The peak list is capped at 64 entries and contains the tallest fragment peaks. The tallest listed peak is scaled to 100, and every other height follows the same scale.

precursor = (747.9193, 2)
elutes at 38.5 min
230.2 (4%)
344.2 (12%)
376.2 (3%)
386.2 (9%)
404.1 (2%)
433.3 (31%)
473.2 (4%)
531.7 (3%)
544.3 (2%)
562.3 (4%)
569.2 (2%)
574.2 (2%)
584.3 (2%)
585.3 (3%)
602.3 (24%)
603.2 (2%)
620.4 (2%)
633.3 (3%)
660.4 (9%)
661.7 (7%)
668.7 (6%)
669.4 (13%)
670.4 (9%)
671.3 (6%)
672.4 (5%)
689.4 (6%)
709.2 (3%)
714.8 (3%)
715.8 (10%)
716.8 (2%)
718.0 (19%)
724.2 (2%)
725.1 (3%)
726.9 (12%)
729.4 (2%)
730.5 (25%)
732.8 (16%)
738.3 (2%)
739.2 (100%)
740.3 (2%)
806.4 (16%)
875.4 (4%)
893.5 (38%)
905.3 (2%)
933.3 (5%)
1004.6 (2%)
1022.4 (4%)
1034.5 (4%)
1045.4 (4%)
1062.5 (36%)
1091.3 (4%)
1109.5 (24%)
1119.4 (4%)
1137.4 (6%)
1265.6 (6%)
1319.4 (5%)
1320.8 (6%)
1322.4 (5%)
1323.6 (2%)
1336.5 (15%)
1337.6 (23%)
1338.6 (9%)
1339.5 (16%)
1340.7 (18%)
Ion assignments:
376.2,y1
386.2,b1
433.3,y2
473.2,b2
531.7,b7²⁺
544.3,y3-H2O
562.3,y3
574.2,a3
584.3,b3-H2O
585.3,b3-NH3
602.3,b3
603.2,b3 isotope
689.4,b4
709.2,y4
739.2,p-H2O²⁺
806.4,y5
875.4,y6-H2O
893.5,y6
1022.4,y7
1034.5,a7
1045.4,b7-NH3
1062.5,b7
1109.5,y8
1119.4,b8
Candidate: [+229.1629]-RSESPFEGK[+229.1629] - almost certain
Modifications: a TMT 6/10/11-plex tag on the N-terminus and a TMT 6/10/11-plex tag on K9
Formula: C60[13C]8H109N15[15N]2O20
Calculated monoisotopic mass: 1493.8244 Da
Error: -0.2 ppm
Intensity explained: 53%
Bonds covered: 8 of 8
Source protein: Microtubule-associated protein 1B (Map1b, P14873)
Stretches of unproven order: none

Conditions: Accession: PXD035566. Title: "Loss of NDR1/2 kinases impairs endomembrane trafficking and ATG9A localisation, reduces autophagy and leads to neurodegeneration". Species of origin: Mus musculus. Peptides were produced with trypsin as the protease. The instrument was Orbitrap Eclipse, and the fragmentation method was CID. Fragment masses are of low resolution, good to about 0.5 m/z.